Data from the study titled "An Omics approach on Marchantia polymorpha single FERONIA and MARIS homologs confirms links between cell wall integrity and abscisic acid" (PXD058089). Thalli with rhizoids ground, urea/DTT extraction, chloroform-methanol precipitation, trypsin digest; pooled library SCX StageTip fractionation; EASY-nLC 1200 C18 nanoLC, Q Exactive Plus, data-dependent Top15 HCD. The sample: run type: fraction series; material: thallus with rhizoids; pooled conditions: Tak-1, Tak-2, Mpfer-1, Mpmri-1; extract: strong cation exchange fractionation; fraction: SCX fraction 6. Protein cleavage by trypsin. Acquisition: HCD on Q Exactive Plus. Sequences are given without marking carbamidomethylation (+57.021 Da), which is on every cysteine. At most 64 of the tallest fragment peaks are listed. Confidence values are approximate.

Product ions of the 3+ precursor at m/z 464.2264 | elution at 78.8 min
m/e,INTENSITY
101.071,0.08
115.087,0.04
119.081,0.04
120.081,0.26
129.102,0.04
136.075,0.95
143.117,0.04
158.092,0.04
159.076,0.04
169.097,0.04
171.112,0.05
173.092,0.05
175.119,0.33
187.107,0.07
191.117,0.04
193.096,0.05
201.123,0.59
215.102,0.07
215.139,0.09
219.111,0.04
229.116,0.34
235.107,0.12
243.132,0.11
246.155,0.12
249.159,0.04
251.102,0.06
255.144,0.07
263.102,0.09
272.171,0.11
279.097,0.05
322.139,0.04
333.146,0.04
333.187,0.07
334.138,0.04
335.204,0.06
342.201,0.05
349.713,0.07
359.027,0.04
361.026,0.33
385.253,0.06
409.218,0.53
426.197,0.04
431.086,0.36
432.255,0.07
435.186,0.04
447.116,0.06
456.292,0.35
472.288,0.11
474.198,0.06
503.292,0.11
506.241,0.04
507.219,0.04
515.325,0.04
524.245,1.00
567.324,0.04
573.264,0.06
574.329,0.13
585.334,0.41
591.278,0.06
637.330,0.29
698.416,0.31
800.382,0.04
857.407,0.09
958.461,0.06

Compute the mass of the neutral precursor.
Neutral mass: 1389.657 Da; formula: (m/z − 1.00728) × 3.

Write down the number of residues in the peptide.
Length: 12 residues.

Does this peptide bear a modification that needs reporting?
No, none to report.

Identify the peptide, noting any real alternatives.
VDFATGYIDYAR
Estimated probability: 99%

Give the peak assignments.
524.245 y4, 136.075 Y immonium, 201.123 internal ID-CO, 409.218 y3, 229.116 internal ID, 175.119 y1, 637.330 y5, 120.081 F immonium, 235.107 internal YA, 246.155 y2, 857.407 y7, 263.102 internal DF, 215.102 b2, 187.107 a2, 573.264 b6-H2O, 591.278 b6, 958.461 y8, 251.102 internal DY-CO, 173.092 internal AT, 279.097 internal DY, 158.092 y1-NH3, 219.111 internal FA, 507.219 y4-NH3, 334.138 internal DFA, 191.117 internal FA-CO, 435.186 internal DFAT, 322.139 internal TGY, 159.076 internal TG

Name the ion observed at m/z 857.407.
m/z 857.407 is due to y7, that is, the last 7 residues (GYIDYAR), charge 1+.

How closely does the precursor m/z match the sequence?
Error in ppm: +0.6 (calculated m/z 464.2261).

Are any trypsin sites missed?
None present.